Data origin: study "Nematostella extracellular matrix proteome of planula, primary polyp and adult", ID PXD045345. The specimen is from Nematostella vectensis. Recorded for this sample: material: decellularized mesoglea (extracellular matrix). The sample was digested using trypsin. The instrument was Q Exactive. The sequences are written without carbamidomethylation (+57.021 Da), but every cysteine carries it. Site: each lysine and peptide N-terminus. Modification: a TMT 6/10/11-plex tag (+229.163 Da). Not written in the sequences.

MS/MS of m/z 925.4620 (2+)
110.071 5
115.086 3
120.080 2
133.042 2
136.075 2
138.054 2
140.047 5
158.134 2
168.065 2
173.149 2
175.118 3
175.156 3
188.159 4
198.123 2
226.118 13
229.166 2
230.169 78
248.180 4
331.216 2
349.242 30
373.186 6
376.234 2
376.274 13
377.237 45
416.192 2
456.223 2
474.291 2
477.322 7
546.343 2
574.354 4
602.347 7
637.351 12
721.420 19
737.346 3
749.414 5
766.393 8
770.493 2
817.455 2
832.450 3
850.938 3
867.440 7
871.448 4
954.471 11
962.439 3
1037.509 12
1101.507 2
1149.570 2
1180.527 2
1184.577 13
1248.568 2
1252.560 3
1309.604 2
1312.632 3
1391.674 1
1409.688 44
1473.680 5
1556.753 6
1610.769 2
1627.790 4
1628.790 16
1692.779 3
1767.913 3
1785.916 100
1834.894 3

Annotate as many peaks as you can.
y1+ +K: 376.274
y2+ +T: 477.322
y3+ +C: 637.351
y4+ +E: 766.393
y5+ +T: 867.440
y6+ +S: 954.471
y7+ +M(ox): 1101.507
y8+ +F: 1248.568
y10+ +PQ: 1473.680
y10++: 737.346
b1+ +F: 377.237
b2+ +P: 474.291
b3+ +Q: 602.347
b4+ +F: 749.414
y7-CH4SO+: 1037.509
y8-CH4SO+: 1184.577
y9-CH4SO+: 1312.632
y10-CH4SO+: 1409.688
b5-CH4SO+: 832.450
b8-CH4SO+: 1149.570
b9-CH4SO+: 1309.604
a1+: 349.242
a3+: 574.354
a4+: 721.420
int PQF: 373.186
imm. F: 120.080
imm. C(cam): 133.042
cleaved tag: 230.169

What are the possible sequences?
FPQFM(ox)STECTK (99%)